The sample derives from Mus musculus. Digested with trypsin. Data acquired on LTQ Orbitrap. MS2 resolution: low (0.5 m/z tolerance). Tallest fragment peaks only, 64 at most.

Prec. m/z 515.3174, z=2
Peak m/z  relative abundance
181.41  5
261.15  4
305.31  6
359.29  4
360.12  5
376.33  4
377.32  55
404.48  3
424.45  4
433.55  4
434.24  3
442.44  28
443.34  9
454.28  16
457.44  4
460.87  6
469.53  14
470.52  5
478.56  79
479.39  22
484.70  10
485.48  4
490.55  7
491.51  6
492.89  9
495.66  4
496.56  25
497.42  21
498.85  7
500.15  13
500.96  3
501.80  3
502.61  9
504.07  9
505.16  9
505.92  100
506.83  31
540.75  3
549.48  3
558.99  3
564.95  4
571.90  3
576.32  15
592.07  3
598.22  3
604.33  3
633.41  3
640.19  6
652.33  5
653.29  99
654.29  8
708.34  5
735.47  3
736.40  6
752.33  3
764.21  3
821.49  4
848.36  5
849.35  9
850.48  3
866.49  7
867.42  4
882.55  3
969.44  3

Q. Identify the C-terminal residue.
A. Arginine, i.e. R.

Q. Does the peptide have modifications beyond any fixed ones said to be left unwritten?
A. Yes, specifically a heavy SILAC label on R1 and a heavy SILAC label on R8.

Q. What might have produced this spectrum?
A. {"R[Label:13C(6)]VDPVYIR[Label:13C(6)]": "fairly high, 95%"}

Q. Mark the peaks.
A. 505.92 = precursor-H2O^2+, 653.29 = y5, 377.32 = b3, 849.35 = b7, 654.29 = y5 iso1, 736.40 = b6, 360.12 = b3-NH3, 359.29 = b3-H2O